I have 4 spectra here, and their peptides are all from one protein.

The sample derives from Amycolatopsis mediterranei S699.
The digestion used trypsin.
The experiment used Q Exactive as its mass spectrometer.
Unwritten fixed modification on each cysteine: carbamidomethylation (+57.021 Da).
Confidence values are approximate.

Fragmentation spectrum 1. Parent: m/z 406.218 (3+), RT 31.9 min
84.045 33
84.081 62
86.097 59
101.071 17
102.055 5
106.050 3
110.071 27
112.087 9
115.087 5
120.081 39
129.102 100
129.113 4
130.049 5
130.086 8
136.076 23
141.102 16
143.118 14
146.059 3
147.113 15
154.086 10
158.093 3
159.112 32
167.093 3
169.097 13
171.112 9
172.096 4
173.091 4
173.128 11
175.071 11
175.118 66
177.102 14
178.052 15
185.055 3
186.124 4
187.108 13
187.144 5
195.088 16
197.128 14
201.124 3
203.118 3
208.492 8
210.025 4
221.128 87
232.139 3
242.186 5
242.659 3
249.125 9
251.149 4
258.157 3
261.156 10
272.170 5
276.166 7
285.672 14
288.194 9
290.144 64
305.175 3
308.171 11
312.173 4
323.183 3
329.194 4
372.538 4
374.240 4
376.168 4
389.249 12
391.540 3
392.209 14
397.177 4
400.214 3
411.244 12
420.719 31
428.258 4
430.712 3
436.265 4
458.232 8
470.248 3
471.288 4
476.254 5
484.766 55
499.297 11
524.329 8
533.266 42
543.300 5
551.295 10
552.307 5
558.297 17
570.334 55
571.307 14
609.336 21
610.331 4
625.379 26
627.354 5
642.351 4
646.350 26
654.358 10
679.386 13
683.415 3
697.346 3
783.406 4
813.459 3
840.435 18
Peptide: TFKGHIKDDR
ID confidence: almost certain
What each peak is:
- K-17 immonium, 84.081
- L/I immonium, 86.097
- H immonium, 110.071
- R-17 immonium, 112.087
- F immonium, 120.081
- R immonium, 129.113
- y1-17, 158.093
- GH-28 internal, 167.093
- y1, 175.118
- KG internal, 186.124
- GH internal, 195.088
- a2, 221.128
- IK internal, 242.186
- b2, 249.125
- HI internal, 251.149
- y2, 290.144
- GHI internal, 308.171
- KGH internal, 323.183
- y9^3, 372.538
- y6^2, 392.209
- precursor-18^3, 400.214
- y7^2, 420.719
- KGHI internal, 436.265
- FKGH internal, 470.248
- y8-17^2, 476.254
- y8^2, 484.766
- y4, 533.266
- y9^2, 558.297
- y5, 646.350
- y6, 783.406
- y7, 840.435

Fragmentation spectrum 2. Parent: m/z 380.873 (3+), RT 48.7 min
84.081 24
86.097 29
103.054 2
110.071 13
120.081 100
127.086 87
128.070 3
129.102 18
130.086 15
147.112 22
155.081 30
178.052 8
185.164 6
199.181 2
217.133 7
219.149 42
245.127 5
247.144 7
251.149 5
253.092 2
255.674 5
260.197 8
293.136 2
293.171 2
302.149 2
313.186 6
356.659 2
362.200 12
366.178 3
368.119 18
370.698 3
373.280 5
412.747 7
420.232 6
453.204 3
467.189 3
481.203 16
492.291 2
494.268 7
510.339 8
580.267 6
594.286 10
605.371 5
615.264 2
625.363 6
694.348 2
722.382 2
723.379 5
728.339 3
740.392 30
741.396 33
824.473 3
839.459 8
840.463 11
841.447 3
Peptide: GPFVDDHLLK
ID confidence: almost certain
What each peak is:
- K-17 immonium, 84.081
- L/I immonium, 86.097
- H immonium, 110.071
- F immonium, 120.081
- a2, 127.086
- y1-18, 129.102
- y1-17, 130.086
- y1, 147.112
- b2, 155.081
- PF-28 internal, 217.133
- FV-28 internal, 219.149
- PF internal, 245.127
- FV internal, 247.144
- HL internal, 251.149
- DH internal, 253.092
- y4^2, 255.674
- y2, 260.197
- b3, 302.149
- y5^2, 313.186
- DHL internal, 366.178
- DDH internal, 368.119
- y6^2, 370.698
- y3, 373.280
- y7^2, 420.232
- VDDH internal, 467.189
- DDHL internal, 481.203
- y4, 510.339
- y5, 625.363
- y6-18, 722.382
- y6, 740.392
- y7, 839.459

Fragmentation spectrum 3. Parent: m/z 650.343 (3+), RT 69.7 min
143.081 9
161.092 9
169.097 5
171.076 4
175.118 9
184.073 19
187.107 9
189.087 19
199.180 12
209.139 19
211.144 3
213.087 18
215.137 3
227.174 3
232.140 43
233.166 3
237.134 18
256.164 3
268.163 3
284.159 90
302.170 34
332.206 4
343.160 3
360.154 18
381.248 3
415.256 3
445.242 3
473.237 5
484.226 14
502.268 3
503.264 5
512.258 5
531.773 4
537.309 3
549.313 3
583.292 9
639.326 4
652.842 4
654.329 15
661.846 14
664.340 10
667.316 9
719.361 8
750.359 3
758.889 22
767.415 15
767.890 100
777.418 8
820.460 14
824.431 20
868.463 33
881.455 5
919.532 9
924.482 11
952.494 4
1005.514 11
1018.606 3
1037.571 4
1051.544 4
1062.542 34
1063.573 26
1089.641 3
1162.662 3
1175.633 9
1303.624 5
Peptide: STIIPDFLGHTIAVHDGR
ID confidence: highly likely
What each peak is:
- a2, 161.092
- b2-18, 171.076
- y1, 175.118
- b2, 189.087
- II-28 internal, 199.180
- VH-28 internal, 209.139
- IP internal, 211.144
- PD internal, 213.087
- TI internal, 215.137
- II internal, 227.174
- y2, 232.140
- VH internal, 237.134
- b3-18, 284.159
- b3, 302.170
- PDF internal, 360.154
- b4, 415.256
- IPDF internal, 473.237
- y4, 484.226
- y9^2, 503.264
- y10^2, 531.773
- y5, 583.292
- y12-18^2, 652.842
- y6, 654.329
- y12^2, 661.846
- PDFLGH internal, 667.316
- y13^2, 719.361
- y14-18^2, 758.889
- y7, 767.415
- y14^2, 767.890
- y15^2, 824.431
- y8, 868.463
- y9, 1005.514
- y10, 1062.542
- y11, 1175.633

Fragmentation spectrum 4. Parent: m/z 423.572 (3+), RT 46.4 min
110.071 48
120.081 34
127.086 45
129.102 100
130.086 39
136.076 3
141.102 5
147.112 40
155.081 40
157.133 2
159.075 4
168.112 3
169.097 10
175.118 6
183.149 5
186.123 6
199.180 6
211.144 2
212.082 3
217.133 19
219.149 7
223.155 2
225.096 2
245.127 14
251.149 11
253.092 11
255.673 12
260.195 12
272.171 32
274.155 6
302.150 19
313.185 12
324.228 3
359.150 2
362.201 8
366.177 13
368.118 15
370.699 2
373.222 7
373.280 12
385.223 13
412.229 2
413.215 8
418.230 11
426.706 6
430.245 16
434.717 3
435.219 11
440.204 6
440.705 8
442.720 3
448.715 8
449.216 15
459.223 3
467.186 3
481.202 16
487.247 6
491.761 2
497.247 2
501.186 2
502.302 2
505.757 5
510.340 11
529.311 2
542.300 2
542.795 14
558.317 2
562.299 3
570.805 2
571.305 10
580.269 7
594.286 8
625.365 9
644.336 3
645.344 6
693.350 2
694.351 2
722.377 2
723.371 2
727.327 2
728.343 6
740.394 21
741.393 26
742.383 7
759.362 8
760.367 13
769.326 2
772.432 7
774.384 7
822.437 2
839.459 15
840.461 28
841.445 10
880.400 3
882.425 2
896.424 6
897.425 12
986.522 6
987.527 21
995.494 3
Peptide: KGPFVDDHLLK
ID confidence: almost certain
What each peak is:
- H immonium, 110.071
- F immonium, 120.081
- y1-18, 129.102
- y1-17, 130.086
- y1, 147.112
- b2-18, 168.112
- b2-17, 169.097
- b2, 186.123
- y4^2, 255.673
- y2, 260.195
- GPF internal, 302.150
- y5^2, 313.185
- DHL internal, 366.177
- DDH internal, 368.118
- y6^2, 370.699
- y3, 373.280
- b4-18, 412.229
- b4-17, 413.215
- b4, 430.245
- b8-17^2, 440.204
- b8^2, 448.715
- PFVD internal, 459.223
- VDDH internal, 467.186
- DDHL internal, 481.202
- y4, 510.340
- b5, 529.311
- y9^2, 542.300
- y10-17^2, 562.299
- y10^2, 570.805
- y5, 625.365
- b6, 644.336
- y6-18, 722.377
- y6-17, 723.371
- y6, 740.394
- b7, 759.362
- y7-17, 822.437
- y7, 839.459
- b8, 896.424
- y8, 986.522

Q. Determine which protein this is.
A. Small ribosomal subunit protein uS19 (rpsS, A0A9R0NRB4).

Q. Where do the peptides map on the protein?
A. KGPFVDDHLLK (7-17), GPFVDDHLLK (8-17), STIIPDFLGHTIAVHDGR (38-55), TFKGHIKDDR (79-88).

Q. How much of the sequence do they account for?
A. The peptides include 39 of the 93 residues of the protein (42%).